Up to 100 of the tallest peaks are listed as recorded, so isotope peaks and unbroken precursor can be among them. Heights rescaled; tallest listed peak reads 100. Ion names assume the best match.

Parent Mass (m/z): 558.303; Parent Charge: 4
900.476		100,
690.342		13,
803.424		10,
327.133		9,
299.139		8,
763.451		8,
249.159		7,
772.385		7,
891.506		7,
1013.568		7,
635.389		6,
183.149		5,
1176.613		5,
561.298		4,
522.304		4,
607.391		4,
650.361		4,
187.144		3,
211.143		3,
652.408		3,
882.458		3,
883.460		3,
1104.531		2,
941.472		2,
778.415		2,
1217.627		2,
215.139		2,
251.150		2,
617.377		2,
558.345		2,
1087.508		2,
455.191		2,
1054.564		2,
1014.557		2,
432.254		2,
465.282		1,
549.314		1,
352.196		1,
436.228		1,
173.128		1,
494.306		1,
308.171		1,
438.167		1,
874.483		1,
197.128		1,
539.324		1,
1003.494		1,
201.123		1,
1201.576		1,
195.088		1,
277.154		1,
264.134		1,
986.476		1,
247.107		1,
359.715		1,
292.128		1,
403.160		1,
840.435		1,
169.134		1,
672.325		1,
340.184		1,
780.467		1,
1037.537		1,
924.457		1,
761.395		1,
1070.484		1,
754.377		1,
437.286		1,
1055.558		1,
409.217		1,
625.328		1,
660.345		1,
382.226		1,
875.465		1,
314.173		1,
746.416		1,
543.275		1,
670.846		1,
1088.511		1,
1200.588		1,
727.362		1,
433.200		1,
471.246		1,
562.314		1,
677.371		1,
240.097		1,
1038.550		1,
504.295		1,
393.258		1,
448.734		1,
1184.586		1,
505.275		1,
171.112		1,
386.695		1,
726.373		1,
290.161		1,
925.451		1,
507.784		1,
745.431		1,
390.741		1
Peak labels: 171.112 is int(GL), 183.149 is int(IP-CO), 187.144 is a2, 195.088 is int(HG), 197.128 is b2-H2O, 211.143 is int(IP), 215.139 is b2, 249.159 is int(YI-CO), 251.150 is int(LH), 264.134 is int(QY-CO), 277.154 is int(YI), 292.128 is int(QY), 299.139 is int(YY-CO), 308.171 is int(LHG), 327.133 is int(YY), 340.184 is int(PLE), 352.196 is int(TLH), 382.226 is b7^2+, 409.217 is int(TLHG), 432.254 is y3, 436.228 is int(HGLQ), 437.286 is a4, 455.191 is int(QYY), 465.282 is b4, 494.306 is a5, 504.295 is b5-H2O, 522.304 is b5, 561.298 is y4, 607.391 is a6, 617.377 is b6-H2O, 625.328 is int(PLEER), 635.389 is b6, 672.325 is y5-H2O, 690.342 is y5, 745.431 is b7-H2O, 746.416 is b7-NH3, 754.377 is int(PLEERE), 763.451 is b7, 803.424 is y6, 874.483 is b8-NH3, 882.458 is y7-H2O, 883.460 is y7-H2O iso1, 891.506 is b8, 900.476 is y7, 1013.568 is y8, 1037.537 is b9-NH3, 1054.564 is b9, 1176.613 is y9, 1200.588 is b10-NH3, 1217.627 is b10
Putative peptide: LTLHGLQQYYIPLEEREK, probability 99%
Formula: C102H160N26O30 | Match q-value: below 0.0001 | Source protein: ATP-dependent RNA helicase SUB2 (SMACR_05233, A0A8S8ZT97) | Location: 264-281 | Protein's organism: Sordaria macrospora | Neutral mass: 2229.183 Da

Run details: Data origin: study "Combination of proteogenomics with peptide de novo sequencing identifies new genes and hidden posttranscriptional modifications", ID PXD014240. The material is from Sordaria macrospora. Sample conditions: strain: R19027 (wild type); genotype: wild type; genome: PRJNA391581; material: mycelium; time: 7 days; medium: BMM liquid medium; method: trypsin digestion, pH 8. The peptides result from digestion with trypsin.